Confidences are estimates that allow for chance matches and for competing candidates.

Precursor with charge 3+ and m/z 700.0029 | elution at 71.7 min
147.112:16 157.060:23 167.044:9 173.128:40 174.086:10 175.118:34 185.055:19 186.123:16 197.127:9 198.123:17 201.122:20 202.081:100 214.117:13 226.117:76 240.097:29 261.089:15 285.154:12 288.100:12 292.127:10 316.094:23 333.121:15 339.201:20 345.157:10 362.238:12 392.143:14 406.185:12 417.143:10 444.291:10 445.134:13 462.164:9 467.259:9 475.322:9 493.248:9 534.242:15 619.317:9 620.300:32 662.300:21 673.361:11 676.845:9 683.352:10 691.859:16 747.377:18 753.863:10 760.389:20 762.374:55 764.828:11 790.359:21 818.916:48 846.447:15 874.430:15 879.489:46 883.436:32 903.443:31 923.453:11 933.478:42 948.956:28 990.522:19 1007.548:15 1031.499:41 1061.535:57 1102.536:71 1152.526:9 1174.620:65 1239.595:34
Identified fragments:
  174.086 a2
  175.118 y1
  185.055 b2-NH3
  202.081 b2
  261.089 int ME
  285.154 int LGN
  316.094 b3-NH3
  333.121 b3
  406.185 y3
  445.134 b4-NH3
  462.164 b4
  534.242 y4
  620.300 y10²⁺
  662.300 y5
  676.845 y11²⁺
  753.863 y13-NH3²⁺
  762.374 y13²⁺
  790.359 y6
  818.916 y14²⁺
  874.430 y15-H2O²⁺
  883.436 y15²⁺
  903.443 y7
  948.956 y16²⁺
  1031.499 y8
  1102.536 y9
  1239.595 y10
Top candidate: SNMELGNLHAQLQQQAC(+57.02)R (99%)
PTMs: carbamidomethylation on C17 | Bonds covered: 14 of 17 | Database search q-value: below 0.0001 | Precursor neutral mass: 2096.987 Da | Order not shown by the fragments: S1-N2, G6-N7, A16-C17

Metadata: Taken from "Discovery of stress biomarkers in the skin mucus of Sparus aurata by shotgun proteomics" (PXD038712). The specimen is from Sparus aurata. Sample conditions: material: skin mucus; treatment: hypoxia. Digestion: trypsin. The spectra were recorded on Q Exactive.